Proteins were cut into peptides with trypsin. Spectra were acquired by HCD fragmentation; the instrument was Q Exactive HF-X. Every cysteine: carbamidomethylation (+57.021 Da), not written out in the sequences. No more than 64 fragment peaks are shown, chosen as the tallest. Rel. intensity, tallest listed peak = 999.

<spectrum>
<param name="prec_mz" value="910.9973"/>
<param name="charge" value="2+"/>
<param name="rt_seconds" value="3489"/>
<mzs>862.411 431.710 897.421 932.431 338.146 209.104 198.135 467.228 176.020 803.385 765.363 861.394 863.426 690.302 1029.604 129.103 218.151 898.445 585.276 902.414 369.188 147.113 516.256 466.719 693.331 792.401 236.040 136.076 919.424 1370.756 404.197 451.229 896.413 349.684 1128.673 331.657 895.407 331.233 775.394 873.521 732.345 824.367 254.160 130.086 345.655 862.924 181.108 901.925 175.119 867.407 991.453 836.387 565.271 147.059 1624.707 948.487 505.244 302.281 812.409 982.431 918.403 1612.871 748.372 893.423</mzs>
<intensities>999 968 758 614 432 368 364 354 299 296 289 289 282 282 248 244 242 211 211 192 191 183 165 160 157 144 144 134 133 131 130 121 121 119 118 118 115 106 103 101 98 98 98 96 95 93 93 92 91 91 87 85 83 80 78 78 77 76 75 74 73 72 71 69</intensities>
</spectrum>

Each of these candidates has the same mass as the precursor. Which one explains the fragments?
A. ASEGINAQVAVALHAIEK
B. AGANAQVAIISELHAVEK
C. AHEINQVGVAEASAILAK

Option C.

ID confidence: secure, 99%
What each peak is:
* 129.103 = y1-H2O
* 130.086 = y1-NH3
* 147.113 = y1
* 181.108 = a2
* 209.104 = b2
* 218.151 = y2
* 331.233 = y3
* 338.146 = b3
* 451.229 = b4
* 565.271 = b5
* 693.331 = b6
* 792.401 = b7
* 873.521 = y9
* 948.487 = b9
* 1029.604 = y11
* 1128.673 = y12
* 1370.756 = y14
* 1612.871 = y16